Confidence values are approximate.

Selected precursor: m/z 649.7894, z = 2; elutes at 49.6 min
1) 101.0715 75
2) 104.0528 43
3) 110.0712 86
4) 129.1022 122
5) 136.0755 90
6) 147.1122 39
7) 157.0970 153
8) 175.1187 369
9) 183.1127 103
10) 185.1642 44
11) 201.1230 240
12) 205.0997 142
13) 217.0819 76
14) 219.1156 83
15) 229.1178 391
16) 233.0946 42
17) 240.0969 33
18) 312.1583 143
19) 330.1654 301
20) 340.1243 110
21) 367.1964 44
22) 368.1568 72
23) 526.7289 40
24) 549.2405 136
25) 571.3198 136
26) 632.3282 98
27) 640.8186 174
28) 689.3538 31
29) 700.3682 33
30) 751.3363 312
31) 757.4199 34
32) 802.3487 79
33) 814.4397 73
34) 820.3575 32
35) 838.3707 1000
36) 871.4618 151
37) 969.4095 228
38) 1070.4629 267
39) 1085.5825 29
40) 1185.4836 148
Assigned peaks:
imm M 104.0528
y1 175.1187
a2 201.1230
int TM-CO 205.0997
int DT 217.0819
b2 229.1178
int TM 233.0946
b3-H2O 312.1583
b3 330.1654
y9-H2O++ 526.7289
y4 549.2405
y6 751.3363
y7-H2O 820.3575
y7 838.3707
y8 969.4095
y9 1070.4629
y10 1185.4836
Call: LDTMSTTC[Carbamidomethyl]VDR, 99%
Molecular formula: C50H87N15O21S2
Precursor mass error: +0.0 ppm
Organism: Mus musculus

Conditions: The material is from Mus musculus. Digestion: trypsin. Measured on Q Exactive Plus.